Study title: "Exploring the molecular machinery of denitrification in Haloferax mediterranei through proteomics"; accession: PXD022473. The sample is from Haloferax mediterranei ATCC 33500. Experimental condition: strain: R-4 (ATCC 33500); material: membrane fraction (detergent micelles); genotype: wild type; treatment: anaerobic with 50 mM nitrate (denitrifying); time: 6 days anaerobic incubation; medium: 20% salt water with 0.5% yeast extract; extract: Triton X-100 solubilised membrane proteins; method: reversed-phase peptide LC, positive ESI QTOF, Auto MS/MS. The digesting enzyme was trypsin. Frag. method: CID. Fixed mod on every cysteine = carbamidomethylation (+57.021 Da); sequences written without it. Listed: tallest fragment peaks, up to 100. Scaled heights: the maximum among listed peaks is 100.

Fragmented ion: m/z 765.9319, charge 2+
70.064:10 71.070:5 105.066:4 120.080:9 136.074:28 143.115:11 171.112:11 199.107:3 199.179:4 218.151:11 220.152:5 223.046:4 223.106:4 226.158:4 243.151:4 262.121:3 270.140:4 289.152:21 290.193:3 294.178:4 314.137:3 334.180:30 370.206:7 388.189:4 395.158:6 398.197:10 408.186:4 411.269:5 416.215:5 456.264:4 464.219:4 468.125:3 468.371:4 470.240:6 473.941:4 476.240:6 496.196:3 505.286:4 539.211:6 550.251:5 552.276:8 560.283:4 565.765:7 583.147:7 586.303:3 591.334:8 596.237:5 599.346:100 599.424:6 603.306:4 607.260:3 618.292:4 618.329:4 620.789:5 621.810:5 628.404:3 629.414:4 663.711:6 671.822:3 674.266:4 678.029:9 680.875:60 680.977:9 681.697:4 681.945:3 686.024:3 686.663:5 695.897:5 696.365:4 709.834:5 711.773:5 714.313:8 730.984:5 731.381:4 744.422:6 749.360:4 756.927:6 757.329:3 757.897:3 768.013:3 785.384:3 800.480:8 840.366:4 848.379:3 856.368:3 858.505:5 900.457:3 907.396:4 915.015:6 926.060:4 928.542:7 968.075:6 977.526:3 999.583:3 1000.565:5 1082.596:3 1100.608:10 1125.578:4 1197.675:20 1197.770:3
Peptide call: AVYPTAQTAPSLIAK
Confidence: near certain
Alternatives: n/a
Formula: C70H115N17O21; Theoretical neutral mass: 1529.8453 Da; Mass error: +2.5 ppm; Bond coverage: 7 of 14; From protein: Large ribosomal subunit protein uL10 (rplJ, I3R884); Protein's organism: Haloferax mediterranei; Measured neutral mass: 1529.849 Da; Specificity: one end was not made by the enzyme; Residues whose order the peaks leave open: A1-V2, P4-T5, T8-A9, P10-I13, A14-K15
Fragment ions: y2 = 218.151; y6 = 628.404; y8 = 800.480; y9 = 928.542; y10 = 999.583; y12 = 1197.675; y12²⁺ = 599.346; y13²⁺ = 680.875; b2 = 171.112; b3 = 334.180; b6 = 603.306; b7 = 731.381; y9-NH3²⁺ = 456.264; precursor-H2O²⁺ = 756.927; internal PT = 199.107; immonium P = 70.064; immonium Y = 136.074